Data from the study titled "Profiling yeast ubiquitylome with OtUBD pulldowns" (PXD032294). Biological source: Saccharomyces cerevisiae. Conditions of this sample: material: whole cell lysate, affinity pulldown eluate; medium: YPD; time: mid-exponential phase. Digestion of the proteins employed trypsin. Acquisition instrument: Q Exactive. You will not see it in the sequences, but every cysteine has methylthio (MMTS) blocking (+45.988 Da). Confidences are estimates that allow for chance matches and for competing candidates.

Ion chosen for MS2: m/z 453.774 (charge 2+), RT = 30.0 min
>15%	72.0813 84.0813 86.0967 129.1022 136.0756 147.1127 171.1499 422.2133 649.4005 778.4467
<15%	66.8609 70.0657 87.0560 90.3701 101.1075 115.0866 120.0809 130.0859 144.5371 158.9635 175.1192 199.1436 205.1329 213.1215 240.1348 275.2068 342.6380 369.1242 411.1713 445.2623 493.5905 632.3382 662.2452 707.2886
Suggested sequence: KEGGFLKK, confident
Mods: none
Monoisotopic mass: 905.5335 Da
Bonds covered: 4 of 7
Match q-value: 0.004
Measured neutral mass: 905.533 Da
Matched peaks: immonium K-NH3 = 84.0813 | immonium L/I = 86.0967 | a1 = 101.1075 | immonium F = 120.0809 | y1-H2O = 129.1022 | y1-NH3 = 130.0859 | y1 = 147.1127 | b2-H2O = 240.1348 | y2 = 275.2068 | precursor-NH3 2+ = 445.2623 | b6 = 632.3382 | y6 = 649.4005 | y7 = 778.4467